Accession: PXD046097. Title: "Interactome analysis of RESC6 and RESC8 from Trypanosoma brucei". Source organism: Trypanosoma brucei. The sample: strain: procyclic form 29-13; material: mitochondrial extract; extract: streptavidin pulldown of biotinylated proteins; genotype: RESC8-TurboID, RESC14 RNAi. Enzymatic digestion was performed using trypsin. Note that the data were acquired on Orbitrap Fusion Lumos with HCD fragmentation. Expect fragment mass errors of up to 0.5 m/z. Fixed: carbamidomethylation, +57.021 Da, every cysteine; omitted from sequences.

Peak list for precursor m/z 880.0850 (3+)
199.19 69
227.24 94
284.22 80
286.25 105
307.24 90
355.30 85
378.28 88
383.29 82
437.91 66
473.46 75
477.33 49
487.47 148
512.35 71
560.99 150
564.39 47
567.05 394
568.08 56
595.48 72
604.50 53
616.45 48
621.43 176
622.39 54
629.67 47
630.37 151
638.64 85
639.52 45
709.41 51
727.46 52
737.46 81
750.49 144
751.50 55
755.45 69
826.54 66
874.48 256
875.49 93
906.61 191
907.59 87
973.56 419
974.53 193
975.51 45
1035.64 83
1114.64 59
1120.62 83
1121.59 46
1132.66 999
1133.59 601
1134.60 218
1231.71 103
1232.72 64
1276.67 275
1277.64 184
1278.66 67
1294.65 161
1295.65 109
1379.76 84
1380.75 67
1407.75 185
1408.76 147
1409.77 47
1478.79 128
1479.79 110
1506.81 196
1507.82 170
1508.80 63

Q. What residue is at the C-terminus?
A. Lysine, symbol K.

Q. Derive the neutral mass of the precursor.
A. The value is 2637.233 Da, the product of (m/z − 1.00728) and 3.

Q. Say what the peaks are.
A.
307.24	y2 +CK
378.28	y3 +A
477.33	y4 +V
564.39	y5 +S
621.43	y6 +G
750.49	y7 +E
906.61	y9 +GV
1035.64	y10 +E
1132.66	y11 +P
567.05	y11(2+)
1231.71	y12 +V
616.45	y12(2+)
286.25	b2 +ER
630.37	b5 +TQD
874.48	b7 +ED
437.91	b7(2+)
973.56	b8 +V
1120.62	b9 +F
560.99	b9(2+)
1294.65	b11 +SS
1407.75	b12 +L
1506.81	b13 +V
1114.64	y11-18
1276.67	b11-18
487.47	b8(2+) or a4
622.39	y6 13C
751.50	y7 13C
875.49	b7 13C
907.59	y9 13C
974.53	b8 13C
1121.59	b9 13C
1133.59	y11 13C
1232.72	y12 13C
1295.65	b11 13C
1408.76	b12 13C
1507.82	b13 13C

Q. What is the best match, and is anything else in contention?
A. ERTQDEDVFSSLVPEGVEGSVACK (secure)

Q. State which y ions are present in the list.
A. y2, y3, y4, y5, y6, y7, y9, y10, y11 and y12.